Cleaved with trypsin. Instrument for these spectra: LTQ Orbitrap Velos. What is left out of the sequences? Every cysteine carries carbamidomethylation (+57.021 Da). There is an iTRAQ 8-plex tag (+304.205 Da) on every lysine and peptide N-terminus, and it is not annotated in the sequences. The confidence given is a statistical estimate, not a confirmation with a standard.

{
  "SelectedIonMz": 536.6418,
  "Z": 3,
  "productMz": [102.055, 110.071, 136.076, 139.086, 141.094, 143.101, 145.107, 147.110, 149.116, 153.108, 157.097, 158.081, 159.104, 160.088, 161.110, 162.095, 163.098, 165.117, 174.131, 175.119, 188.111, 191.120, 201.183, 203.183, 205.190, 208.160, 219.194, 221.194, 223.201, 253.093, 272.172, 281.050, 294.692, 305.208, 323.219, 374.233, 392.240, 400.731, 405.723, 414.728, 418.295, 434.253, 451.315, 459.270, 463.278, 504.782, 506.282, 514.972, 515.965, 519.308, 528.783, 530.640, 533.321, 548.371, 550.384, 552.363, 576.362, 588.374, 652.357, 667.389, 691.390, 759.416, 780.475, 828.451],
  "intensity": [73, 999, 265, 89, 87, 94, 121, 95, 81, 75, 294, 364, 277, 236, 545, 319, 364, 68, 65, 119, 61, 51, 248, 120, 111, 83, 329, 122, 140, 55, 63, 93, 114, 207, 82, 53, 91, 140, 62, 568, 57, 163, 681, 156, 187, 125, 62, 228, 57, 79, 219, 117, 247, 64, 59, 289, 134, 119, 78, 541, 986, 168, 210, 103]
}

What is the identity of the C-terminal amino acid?
Lysine, K.

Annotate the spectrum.
ion	m/z
immonium H	110.071
DH internal	253.093
b1	392.240
b5-H2O++	405.723
b5++	414.728
y1	451.315
y5++	459.270
b2	463.278
b7++	528.783
p-H2O+++	530.640
a3	548.371
y2	552.363
b3	576.362
y3	667.389
b4	691.390
y4	780.475
b5	828.451

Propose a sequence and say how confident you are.
SAIDHLDTK (0.99)

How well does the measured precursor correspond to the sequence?
Against the calculated m/z of 536.6453, the error is -6.5 ppm.

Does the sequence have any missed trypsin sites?
Missed cleavages: none.

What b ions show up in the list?
b1, b2, b3, b4, b5 and b7.